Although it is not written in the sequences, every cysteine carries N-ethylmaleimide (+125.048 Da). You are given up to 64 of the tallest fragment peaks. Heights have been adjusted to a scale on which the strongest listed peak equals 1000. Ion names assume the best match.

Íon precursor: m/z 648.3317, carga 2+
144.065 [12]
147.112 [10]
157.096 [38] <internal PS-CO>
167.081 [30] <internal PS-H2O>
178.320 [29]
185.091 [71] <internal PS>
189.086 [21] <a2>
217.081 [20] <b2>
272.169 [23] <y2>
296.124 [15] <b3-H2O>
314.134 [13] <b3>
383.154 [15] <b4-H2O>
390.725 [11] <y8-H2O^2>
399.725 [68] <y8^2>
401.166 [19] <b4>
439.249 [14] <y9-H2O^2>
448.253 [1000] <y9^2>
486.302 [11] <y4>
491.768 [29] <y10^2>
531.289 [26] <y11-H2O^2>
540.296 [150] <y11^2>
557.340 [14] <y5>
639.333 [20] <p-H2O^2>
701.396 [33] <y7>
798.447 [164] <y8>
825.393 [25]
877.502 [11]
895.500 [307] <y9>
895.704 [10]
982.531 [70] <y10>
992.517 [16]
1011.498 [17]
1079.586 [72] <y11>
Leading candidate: DTPSPPGSATLPR
Estimated probability: 99%
Next best: n/a
Mods: none; Explained intensity: 95%; Precursor neutral mass: 1294.649 Da

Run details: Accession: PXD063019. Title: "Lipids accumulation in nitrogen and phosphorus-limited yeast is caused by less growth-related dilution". Species listed for the study: Yarrowia lipolytica and Rhodotorula toruloides. Protein cleavage by trypsin. The method of fragmentation was HCD.